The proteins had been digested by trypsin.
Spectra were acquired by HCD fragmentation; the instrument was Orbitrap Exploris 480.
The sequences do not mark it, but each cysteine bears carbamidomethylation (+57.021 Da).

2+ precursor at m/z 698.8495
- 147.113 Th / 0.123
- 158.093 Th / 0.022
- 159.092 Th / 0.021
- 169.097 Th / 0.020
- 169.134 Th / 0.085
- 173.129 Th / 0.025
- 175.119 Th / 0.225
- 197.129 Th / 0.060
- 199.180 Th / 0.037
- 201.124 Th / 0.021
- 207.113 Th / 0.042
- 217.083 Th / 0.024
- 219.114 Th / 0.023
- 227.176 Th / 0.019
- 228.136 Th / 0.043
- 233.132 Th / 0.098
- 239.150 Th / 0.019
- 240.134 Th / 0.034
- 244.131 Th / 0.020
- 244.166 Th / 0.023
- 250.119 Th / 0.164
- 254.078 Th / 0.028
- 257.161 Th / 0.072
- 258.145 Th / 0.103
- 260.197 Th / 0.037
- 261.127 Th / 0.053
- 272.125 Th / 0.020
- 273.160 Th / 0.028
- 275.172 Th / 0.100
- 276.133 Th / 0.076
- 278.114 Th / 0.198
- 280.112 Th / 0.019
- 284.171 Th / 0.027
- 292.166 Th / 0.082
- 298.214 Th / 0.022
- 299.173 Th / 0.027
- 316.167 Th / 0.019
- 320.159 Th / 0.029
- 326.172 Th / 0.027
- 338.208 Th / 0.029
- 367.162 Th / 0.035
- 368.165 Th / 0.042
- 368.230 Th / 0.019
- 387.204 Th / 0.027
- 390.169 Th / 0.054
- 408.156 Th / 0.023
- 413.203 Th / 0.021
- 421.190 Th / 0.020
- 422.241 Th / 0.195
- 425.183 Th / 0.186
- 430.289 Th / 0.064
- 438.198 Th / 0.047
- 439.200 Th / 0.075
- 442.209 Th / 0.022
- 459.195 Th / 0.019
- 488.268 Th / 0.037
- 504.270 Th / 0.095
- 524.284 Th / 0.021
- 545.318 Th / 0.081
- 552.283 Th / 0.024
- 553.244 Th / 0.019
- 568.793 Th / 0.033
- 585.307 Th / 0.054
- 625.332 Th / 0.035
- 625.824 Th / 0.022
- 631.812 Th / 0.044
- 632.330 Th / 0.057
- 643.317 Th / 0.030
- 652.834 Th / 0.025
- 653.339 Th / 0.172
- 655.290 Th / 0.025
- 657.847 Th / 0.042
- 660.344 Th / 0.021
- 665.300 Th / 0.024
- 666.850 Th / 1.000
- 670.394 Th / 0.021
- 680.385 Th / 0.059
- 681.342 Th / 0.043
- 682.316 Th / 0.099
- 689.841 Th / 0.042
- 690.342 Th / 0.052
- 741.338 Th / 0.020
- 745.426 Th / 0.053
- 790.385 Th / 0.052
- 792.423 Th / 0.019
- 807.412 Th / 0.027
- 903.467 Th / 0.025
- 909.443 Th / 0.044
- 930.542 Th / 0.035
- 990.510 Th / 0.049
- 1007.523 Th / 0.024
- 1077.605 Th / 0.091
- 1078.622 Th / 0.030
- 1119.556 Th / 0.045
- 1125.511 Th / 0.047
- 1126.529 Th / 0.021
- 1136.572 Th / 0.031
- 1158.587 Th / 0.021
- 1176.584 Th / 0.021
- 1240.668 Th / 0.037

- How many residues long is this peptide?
  11 residues.

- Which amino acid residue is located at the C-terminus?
  R, arginine.

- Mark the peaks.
  y1 +R at 175.119, y3 +VR at 430.289, y4 +D at 545.318, y5 +D at 660.344, y6 +F at 807.412, y8 +SL at 1007.523, y8++ at 504.270, y9 +E at 1136.572, y9++ at 568.793, y10++ +L at 625.332, b2 +M(ox)L at 261.127, b3 +E at 390.169, y1-NH3 at 158.093, y5-NH3 at 643.317, y6-NH3 at 790.385, y7-NH3 at 903.467, y8-NH3 at 990.510, b2-CH4SO at 197.129, b3-CH4SO at 326.172, b4-CH4SO at 413.203, b4-H2O at 459.195, b10-CH4SO at 1158.587, a2 at 233.132, parent-CH4SO++ at 666.850, parent-H2O++ at 689.841, parent-NH3++ at 690.342

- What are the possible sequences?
  M(ox)LESLFDDVRR - 99%